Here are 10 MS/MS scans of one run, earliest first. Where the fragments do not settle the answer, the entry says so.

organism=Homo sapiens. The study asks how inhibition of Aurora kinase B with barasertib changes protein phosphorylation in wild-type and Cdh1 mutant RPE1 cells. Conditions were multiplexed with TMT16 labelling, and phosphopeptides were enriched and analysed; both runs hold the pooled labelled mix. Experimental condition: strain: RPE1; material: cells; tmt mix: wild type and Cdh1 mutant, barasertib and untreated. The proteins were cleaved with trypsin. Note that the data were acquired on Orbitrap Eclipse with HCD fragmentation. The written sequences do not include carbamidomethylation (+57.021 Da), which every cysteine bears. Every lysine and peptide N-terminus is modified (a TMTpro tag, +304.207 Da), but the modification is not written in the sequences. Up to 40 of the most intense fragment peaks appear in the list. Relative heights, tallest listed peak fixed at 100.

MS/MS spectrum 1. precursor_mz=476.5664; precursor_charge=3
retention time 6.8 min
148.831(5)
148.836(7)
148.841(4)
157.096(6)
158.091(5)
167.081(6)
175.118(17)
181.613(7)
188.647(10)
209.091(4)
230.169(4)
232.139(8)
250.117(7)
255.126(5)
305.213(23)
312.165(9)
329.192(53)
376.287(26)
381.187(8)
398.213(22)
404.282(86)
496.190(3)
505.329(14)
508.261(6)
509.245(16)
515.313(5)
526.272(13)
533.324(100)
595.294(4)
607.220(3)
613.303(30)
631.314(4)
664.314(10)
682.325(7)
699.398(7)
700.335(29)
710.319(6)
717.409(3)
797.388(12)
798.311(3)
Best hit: VEPSSQS[Phospho]PGR, probability 99%
Modifications: phosphorylation on S7; Elemental formula: C50[13C]7H96N15[15N]2O23P; Error: -0.3 ppm; From protein: ELKS/Rab6-interacting/CAST family member 1 (ERC1, Q8IUD2); Position in protein: 11-20
Peak assignments: 158.091 = y1-17; 175.118 = y1; 232.139 = y2; 305.213 = tag ion; 312.165 = y3-17; 329.192 = y3; 376.287 = a1; 398.213 = y4-98; 404.282 = b1; 496.190 = y4; 505.329 = a2; 515.313 = b2-18; 526.272 = y5-98; 533.324 = b2; 607.220 = y5-17; 613.303 = y6-98; 699.398 = b4-18; 700.335 = y7-98; 717.409 = b4; 797.388 = y8-98; 798.311 = y7

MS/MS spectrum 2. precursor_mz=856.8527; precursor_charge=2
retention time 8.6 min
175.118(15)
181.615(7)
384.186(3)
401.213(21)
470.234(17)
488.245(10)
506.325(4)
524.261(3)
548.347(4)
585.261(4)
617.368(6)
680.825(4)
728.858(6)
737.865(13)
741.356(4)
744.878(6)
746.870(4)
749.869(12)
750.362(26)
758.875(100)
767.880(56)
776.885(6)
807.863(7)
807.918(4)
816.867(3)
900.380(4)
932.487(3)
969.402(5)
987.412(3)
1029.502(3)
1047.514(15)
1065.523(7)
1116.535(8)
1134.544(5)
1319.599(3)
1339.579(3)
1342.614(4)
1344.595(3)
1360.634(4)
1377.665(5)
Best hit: S[Phospho]RSWEDS[Phospho]PER, probability 55%; else SRS[Phospho]WEDS[Phospho]PER, probability 45%
From protein: Tight junction protein 2 (TJP2, Q9UDY2); Position in protein: 168-177
Peak assignments, assuming the first: 175.118 = y1; 384.186 = y3-17; 401.213 = y3; 470.234 = y4-98; 524.261 = b6-98^2+; 585.261 = y5-98; 617.368 = b3-98; 807.863 = parent-98^2+; 900.380 = y7-98; 932.487 = b5-98; 987.412 = y8-98; 1047.514 = b6-98

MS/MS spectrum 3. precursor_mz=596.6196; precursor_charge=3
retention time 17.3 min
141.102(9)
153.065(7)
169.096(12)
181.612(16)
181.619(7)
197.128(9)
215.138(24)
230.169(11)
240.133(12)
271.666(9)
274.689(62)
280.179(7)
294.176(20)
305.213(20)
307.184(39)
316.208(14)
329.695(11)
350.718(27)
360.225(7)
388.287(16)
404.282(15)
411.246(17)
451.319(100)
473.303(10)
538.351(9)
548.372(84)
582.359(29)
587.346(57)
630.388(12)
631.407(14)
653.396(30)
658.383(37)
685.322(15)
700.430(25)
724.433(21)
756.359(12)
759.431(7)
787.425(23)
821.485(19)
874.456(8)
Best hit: VS[Phospho]NAESST[Phospho]PK, probability 95%
Modifications: phosphorylation on S2 and phosphorylation on T8; Elemental formula: C57[13C]14H122N14[15N]4O30P2; Error: -1.7 ppm; From protein: Fibroblast growth factor receptor substrate 2 (FRS2, Q8WU20); Position in protein: 220-229
Peak assignments: 274.689 = y2^2+; 305.213 = tag ion; 316.208 = y3-98^2+; 404.282 = b1; 451.319 = y1; 473.303 = b2-98; 548.372 = y2; 587.346 = b3-98; 631.407 = y3-98; 658.383 = b4-98; 685.322 = b3; 756.359 = b4; 787.425 = b5-98; 874.456 = b6-98

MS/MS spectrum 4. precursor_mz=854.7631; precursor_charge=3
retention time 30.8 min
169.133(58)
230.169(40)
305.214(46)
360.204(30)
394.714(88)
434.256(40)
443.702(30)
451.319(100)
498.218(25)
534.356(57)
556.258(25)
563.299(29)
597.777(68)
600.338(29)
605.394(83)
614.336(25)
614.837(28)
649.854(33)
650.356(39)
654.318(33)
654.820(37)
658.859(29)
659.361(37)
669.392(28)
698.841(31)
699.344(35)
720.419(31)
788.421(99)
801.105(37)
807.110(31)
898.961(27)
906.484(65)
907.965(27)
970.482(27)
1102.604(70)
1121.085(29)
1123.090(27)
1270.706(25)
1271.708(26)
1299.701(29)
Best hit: EERS[Phospho]PQTLAPVGEDAM[Oxidation]K, probability 99%
Modifications: phosphorylation on S4 and oxidation on M16; Elemental formula: C93[13C]14H179N24[15N]4O39PS; Error: -0.7 ppm; From protein: Symplekin (SYMPK, Q92797); Position in protein: 1240-1256
Peak assignments: 305.214 = tag ion; 360.204 = b3^2+; 394.714 = b4-98^2+; 434.256 = b1; 443.702 = b4^2+; 451.319 = y1; 498.218 = internal PVGED; 534.356 = y2-64; 556.258 = b6^2+; 563.299 = b2; 597.777 = b7-18^2+; 605.394 = y3-64; 614.336 = b8-98^2+; 614.837 = b8-98^2+ isotope; 649.854 = b9-98^2+; 650.356 = b9-98^2+ isotope; 654.318 = b8-18^2+; 654.820 = b8-18^2+ isotope; 669.392 = y3; 698.841 = b9^2+; 699.344 = b9^2+ isotope; 720.419 = y4-64; 788.421 = b4-98; 906.484 = y6-64; 970.482 = y6; 1102.604 = y8-64

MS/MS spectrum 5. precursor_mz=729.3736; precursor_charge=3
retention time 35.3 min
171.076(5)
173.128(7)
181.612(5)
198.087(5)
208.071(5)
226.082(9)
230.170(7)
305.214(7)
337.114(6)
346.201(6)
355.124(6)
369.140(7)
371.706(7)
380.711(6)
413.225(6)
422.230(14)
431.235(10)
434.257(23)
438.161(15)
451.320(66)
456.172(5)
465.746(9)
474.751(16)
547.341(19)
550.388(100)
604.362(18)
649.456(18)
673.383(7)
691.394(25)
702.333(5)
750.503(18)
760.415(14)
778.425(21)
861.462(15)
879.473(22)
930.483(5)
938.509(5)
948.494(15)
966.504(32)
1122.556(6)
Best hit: EIGSSTSSS[Phospho]SETVVK, probability 50%; else EIGSSTSSSS[Phospho]ETVVK, probability 25%; else EIGSSTSS[Phospho]SSETVVK, probability 15%; else EIGSSTS[Phospho]SSSETVVK, probability 5%
From protein: FERM domain-containing protein 6 (FRMD6, Q96NE9); Position in protein: 503-517
Peak assignments, assuming the first: 305.214 = tag ion; 434.257 = b1; 451.320 = y1; 547.341 = b2; 550.388 = y2; 604.362 = b3; 649.456 = y3; 673.383 = b4-18; 691.394 = b4; 750.503 = y4; 760.415 = b5-18; 778.425 = b5; 861.462 = b6-18; 879.473 = b6; 938.509 = a7; 948.494 = b7-18; 966.504 = b7; 1122.556 = b9-98

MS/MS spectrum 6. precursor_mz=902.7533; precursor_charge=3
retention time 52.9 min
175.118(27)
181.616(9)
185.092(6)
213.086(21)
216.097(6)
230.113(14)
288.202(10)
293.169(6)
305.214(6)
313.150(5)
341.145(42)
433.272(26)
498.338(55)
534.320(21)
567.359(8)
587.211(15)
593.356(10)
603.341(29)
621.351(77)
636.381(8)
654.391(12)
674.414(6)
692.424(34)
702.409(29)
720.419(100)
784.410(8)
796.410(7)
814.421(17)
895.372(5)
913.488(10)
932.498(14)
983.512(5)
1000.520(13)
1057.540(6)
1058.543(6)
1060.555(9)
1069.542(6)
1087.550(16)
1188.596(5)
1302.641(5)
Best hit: QTSVPDQMDNTSSVCSS[Phospho]PLIR, probability 95%
Modifications: phosphorylation on S17; Elemental formula: C101[13C]7H182N29[15N]2O43PS2; Error: +0.7 ppm; From protein: Sorting nexin-16 (SNX16, P57768); Position in protein: 54-74
Peak assignments: 175.118 = y1; 185.092 = internal PD-28; 213.086 = internal PD; 216.097 = internal NT; 288.202 = y2; 305.214 = tag ion; 341.145 = internal PDQ; 433.272 = b1; 498.338 = y4; 534.320 = b2; 567.359 = y5-98; 587.211 = internal PDQMD; 593.356 = a3; 603.341 = b3-18; 621.351 = b3; 654.391 = y6-98; 692.424 = a4; 702.409 = b4-18; 720.419 = b4; 814.421 = y7-98; 895.372 = y7-17; 913.488 = y8-98; 932.498 = b6; 1000.520 = y9-98; 1060.555 = b7; 1087.550 = y10-98; 1188.596 = y11-98; 1302.641 = y12-98

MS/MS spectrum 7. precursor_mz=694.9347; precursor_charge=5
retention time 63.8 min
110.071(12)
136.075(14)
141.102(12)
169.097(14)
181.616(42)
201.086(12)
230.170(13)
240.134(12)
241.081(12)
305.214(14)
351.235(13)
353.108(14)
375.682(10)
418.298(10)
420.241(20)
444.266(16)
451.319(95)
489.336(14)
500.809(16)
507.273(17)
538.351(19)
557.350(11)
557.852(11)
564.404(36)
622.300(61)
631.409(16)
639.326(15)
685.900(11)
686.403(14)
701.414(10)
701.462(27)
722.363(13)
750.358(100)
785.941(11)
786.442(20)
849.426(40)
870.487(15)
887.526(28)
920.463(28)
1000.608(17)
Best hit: DSDQVAQSDGEES[Phospho]PAAEEQLLGEHIK, probability 70%; else DSDQVAQS[Phospho]DGEESPAAEEQLLGEHIK, probability 25%
From protein: Protein transport protein Sec31A (SEC31A, O94979); Position in protein: 520-545
Peak assignments, assuming the first: 110.071 = imm(H); 141.102 = internal PA-28; 169.097 = internal PA; 201.086 = internal AE; 240.134 = internal PAA; 305.214 = tag ion; 351.235 = y3^2+; 420.241 = b1; 444.266 = y5^2+; 451.319 = y1; 500.809 = y6^2+; 507.273 = b2; 557.350 = y7^2+; 557.852 = y7^2+ isotope; 564.404 = y2; 622.300 = b3; 685.900 = y9^2+; 686.403 = y9^2+ isotope; 701.462 = y3; 722.363 = a4; 750.358 = b4; 785.941 = y11^2+; 786.442 = y11^2+ isotope; 849.426 = b5; 887.526 = y5; 920.463 = b6; 1000.608 = y6

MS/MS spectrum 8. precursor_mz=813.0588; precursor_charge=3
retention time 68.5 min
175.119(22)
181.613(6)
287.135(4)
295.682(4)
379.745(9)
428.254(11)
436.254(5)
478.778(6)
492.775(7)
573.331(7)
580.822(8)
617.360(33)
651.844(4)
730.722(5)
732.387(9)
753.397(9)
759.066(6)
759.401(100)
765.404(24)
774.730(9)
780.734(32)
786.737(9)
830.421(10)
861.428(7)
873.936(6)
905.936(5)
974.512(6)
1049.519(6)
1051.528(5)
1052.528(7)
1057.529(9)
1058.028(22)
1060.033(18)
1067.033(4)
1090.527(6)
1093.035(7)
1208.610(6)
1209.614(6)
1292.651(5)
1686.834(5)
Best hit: ERPVS[Phospho]EM[Oxidation]FSLEDSIIER, probability 99%
Modifications: phosphorylation on S5 and oxidation on M7; Elemental formula: C95[13C]7H167N24[15N]2O38PS; Error: -0.9 ppm; From protein: Tyrosine-protein phosphatase non-receptor type 14 (PTPN14, Q15678); Position in protein: 827-843
Peak assignments: 175.119 = y1; 287.135 = y2-17; 295.682 = b2^2+; 428.254 = b5-98^2+; 492.775 = b6-98^2+; 573.331 = b2-17; 617.360 = y5; 732.387 = y6; 861.428 = y7; 974.512 = y8; 1208.610 = y10; 1209.614 = y10 isotope

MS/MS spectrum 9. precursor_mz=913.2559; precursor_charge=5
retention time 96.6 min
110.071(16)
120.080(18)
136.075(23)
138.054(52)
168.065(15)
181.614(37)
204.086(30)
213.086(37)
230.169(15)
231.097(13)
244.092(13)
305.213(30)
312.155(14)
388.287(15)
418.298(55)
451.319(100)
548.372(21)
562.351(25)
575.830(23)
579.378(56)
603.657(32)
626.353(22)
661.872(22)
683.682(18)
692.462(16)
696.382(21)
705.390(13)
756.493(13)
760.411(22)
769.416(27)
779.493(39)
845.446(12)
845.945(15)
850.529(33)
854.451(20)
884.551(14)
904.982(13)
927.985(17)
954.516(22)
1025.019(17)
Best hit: LPLQQHETAS[Phospho]QTSFPDVYNEGTQAVTEENIASLQK, probability 40%; else LPLQQHETASQTS[Phospho]FPDVYNEGTQAVTEENIASLQK, probability 30%; else LPLQQHETASQT[Phospho]SFPDVYNEGTQAVTEENIASLQK, probability 15%
From protein: Golgin subfamily B member 1 (GOLGB1, Q14789); Position in protein: 441-475
Peak assignments, assuming the first: 110.071 = imm(H); 120.080 = imm(F); 136.075 = imm(Y); 213.086 = internal PD; 231.097 = internal ET; 244.092 = internal NE; 305.213 = tag ion; 312.155 = internal PDV; 418.298 = b1; 451.319 = y1; 562.351 = y2-17; 575.830 = b7^2+; 579.378 = y2; 626.353 = b8^2+; 661.872 = b9^2+; 692.462 = y3; 696.382 = b10-98^2+; 756.493 = b4; 760.411 = b11-98^2+; 779.493 = y4; 850.529 = y5; 854.451 = b13-98^2+; 884.551 = b5; 927.985 = b14-98^2+

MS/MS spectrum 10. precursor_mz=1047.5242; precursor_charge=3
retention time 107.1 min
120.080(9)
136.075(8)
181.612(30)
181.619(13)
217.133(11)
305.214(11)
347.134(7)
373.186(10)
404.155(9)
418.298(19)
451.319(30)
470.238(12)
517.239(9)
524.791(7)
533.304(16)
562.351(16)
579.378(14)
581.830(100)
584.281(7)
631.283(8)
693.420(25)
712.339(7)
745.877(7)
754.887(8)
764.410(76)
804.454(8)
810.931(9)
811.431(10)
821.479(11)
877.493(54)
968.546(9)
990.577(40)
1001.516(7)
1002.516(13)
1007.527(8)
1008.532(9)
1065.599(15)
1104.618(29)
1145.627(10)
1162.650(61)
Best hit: LGSSDILNYS[Phospho]GNLMEPPFQNQK, probability 90%; else LGSSDILNY[Phospho]SGNLMEPPFQNQK, probability 10%
Modifications: phosphorylation on S10; Elemental formula: C123[13C]14H217N30[15N]4O45PS; Error: -1.2 ppm; From protein: Thioredoxin domain-containing protein 9 (TXNDC9, O14530); Position in protein: 179-200
Peak assignments, assuming the first: 120.080 = imm(F); 136.075 = imm(Y); 305.214 = tag ion; 373.186 = internal PFQ; 418.298 = b1; 451.319 = y1; 470.238 = internal PPFQ; 524.791 = y6-17^2+; 533.304 = y6^2+; 562.351 = b3; 579.378 = y2; 581.830 = y7^2+; 584.281 = internal PPFQN; 693.420 = y3; 712.339 = internal PPFQNQ; 764.410 = b5; 804.454 = y4-17; 821.479 = y4; 877.493 = b6; 968.546 = y5; 990.577 = b7; 1065.599 = y6; 1104.618 = b8; 1145.627 = y7-17; 1162.650 = y7